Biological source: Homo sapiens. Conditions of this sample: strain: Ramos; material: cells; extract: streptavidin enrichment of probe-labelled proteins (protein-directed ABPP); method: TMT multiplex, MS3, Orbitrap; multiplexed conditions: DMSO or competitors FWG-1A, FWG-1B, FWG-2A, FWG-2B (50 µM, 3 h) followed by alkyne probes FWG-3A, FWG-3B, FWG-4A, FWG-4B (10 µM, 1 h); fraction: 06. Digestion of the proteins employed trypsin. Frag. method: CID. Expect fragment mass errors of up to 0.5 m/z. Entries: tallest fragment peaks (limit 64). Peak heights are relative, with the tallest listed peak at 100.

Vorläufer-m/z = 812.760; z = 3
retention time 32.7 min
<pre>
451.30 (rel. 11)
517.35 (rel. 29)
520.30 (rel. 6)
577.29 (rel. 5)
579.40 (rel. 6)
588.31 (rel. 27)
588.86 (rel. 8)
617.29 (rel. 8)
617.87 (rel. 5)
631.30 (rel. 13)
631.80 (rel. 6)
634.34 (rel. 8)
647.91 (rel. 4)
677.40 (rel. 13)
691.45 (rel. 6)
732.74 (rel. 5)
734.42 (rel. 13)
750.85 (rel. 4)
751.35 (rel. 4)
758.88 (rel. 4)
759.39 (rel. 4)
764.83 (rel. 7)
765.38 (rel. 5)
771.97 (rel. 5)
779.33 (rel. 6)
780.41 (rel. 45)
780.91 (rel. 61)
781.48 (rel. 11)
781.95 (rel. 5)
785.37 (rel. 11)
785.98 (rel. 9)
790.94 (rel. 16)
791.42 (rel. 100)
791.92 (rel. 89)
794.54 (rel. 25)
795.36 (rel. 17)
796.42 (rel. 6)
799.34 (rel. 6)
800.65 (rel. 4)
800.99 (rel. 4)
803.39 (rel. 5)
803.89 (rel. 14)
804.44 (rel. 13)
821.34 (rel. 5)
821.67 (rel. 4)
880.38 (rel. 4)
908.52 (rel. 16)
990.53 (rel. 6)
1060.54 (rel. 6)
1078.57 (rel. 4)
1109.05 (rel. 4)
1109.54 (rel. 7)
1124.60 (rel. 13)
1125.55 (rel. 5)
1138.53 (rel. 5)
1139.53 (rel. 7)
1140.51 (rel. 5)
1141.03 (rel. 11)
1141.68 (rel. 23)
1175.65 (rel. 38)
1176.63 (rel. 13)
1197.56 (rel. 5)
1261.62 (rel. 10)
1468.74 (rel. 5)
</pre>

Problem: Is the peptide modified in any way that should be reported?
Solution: Yes (a TMTpro tag on the N-terminus, oxidation on M6 and a TMTpro tag on K18).

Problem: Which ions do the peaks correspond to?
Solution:
- y1, 451.30
- y3, 677.40
- y4, 734.42
- y6, 908.52
- y8, 1078.57
- y9, 1175.65
- y9^2+, 588.31
- b4, 691.45
- b8, 1124.60
- b9, 1261.62
- b9^2+, 631.30
- b12^2+, 764.83
- b15^2+, 880.38
- y5-H2O, 803.39
- y5-NH3, 804.44
- y8-H2O, 1060.54
- b8 isotope, 1125.55
- y9 isotope, 1176.63

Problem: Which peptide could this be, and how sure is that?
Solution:
#1 [+304.2071]-SEGLSM[+15.9949]AQHPGLSSGPEK[+304.2071] - 99%